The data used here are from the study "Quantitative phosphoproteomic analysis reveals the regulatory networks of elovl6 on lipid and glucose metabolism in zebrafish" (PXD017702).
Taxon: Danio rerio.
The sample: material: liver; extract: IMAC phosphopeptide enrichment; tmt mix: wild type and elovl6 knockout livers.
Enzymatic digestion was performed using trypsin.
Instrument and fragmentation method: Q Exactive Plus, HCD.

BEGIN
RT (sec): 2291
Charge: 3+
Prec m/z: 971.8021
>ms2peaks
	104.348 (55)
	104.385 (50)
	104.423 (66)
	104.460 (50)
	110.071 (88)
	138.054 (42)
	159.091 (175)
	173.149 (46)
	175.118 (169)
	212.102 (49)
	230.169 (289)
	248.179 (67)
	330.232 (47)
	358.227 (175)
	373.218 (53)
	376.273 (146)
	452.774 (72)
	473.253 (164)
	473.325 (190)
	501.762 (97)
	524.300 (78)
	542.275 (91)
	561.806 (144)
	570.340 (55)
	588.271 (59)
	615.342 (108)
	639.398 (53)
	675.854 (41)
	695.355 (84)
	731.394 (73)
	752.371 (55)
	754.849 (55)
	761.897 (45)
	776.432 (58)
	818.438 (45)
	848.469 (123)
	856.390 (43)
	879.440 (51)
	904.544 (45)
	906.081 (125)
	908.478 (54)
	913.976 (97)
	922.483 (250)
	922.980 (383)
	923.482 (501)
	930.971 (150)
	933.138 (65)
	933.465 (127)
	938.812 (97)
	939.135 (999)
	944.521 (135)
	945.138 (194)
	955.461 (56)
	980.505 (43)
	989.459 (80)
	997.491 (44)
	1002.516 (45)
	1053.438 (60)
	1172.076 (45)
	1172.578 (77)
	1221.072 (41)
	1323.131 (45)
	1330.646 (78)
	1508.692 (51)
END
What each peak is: 376.273 (y1 +K[TMT6plex]) | 561.806 (y7(2+)) | 752.371 (y10(2+) +HED) | 930.971 (y13(2+) +PLF) | 980.505 (y14(2+) +V) | 1221.072 (y18(2+)) | 358.227 (b1 +[TMT6plex]-Q) | 473.253 (b2 +D) | 1053.438 (b7) | 1172.076 (y18-98(2+)) | 542.275 (b3-98) | 856.390 (b6-98) | 955.461 (b7-98) | 330.232 (a1) | 939.135 (precursor-98(3+)) | 110.071 (Imm-H) | 230.169 (whole tag) | 1172.578 (y18-98(2+)+i)
Suggested sequence: [TMT6plex]-QDS[Phospho]QGEVPLFHEDENAFREK[TMT6plex]
Probability: 90%
Other contenders: -
PTMs: a TMT 6/10/11-plex tag on the N-terminus, phosphorylation on S3 and a TMT 6/10/11-plex tag on K20; Formula: C118[13C]8H192N31[15N]2O44P; Monoisotopic mass: 2912.3748 Da; Share of listed intensity explained: 38%; Neutral mass: 2912.384 Da; Stretches of unproven order: S3-E6, P8-F10, H11-D13, E14-E19